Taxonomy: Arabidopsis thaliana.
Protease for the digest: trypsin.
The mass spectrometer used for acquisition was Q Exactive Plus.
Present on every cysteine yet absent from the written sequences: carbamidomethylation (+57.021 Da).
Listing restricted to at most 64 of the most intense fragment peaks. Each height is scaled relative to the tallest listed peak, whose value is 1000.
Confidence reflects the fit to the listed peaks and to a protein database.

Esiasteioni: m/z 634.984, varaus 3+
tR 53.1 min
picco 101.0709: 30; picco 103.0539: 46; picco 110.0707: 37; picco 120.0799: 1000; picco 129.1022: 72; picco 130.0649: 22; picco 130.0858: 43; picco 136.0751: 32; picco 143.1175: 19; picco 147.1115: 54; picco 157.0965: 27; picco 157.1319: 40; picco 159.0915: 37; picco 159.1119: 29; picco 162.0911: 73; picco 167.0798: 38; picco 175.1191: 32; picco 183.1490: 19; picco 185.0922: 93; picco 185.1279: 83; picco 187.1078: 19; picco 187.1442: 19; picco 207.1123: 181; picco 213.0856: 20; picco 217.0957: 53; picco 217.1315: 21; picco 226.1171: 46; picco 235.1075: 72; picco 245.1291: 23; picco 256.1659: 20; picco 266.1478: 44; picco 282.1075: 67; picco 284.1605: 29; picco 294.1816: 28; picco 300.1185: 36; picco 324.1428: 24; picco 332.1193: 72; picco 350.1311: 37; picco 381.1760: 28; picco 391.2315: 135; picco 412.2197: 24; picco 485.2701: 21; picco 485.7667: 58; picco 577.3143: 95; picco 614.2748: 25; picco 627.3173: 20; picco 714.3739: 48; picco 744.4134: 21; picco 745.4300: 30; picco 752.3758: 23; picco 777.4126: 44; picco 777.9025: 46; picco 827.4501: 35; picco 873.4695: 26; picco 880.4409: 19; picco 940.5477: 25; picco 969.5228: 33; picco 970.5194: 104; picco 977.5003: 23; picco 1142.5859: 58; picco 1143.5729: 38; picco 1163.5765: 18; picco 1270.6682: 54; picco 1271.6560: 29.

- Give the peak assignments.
  y1 +K	147.1115
y2 +F	294.1816
y3 +P	391.2315
y4 +W	577.3143
y5 +H	714.3739
y6 +L	827.4501
y7 +I	940.5477
y9 +SD	1142.5859
y10 +Q	1270.6682
y13 2+ +PSV	777.4126
b2 +FS	235.1075
b3 +D	350.1311
y1-H2O	129.1022
y1-NH3	130.0858
y10-NH3 2+	627.3173
b2-H2O	217.0957
b3-H2O	332.1193
a2	207.1123
int. PS-CO	157.0965
int. SV-CO	159.1119
int. PS-H2O	167.0798
int. PS	185.0922
int. SV	187.1078
int. DP	213.0856
int. PF-CO	217.1315
int. PF	245.1291
int. PSV-H2O	266.1478
int. SDP-H2O	282.1075
int. PSV	284.1605
int. SDP	300.1185
int. HW	324.1428
int. PSVQ	412.2197
int. PSVQSD	614.2748
Imm-Q	101.0709
Imm-H	110.0707
Imm-F	120.0799
Imm-W	159.0915

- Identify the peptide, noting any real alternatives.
  FSDPSVQSDILHWPFK
Estimated confidence: confident, 99%

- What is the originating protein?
  Heat shock 70 kDa protein 5 (HSP70-5, Q9S9N1), residues 80 to 95 (shared; other genes: 1).

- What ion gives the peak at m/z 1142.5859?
  It is y9 at m/z 1142.5859: the last 9 residues (SDILHWPFK), charge 1+.

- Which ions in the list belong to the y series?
  y1, y2, y3, y4, y5, y6, y7, y9, y10 and y13.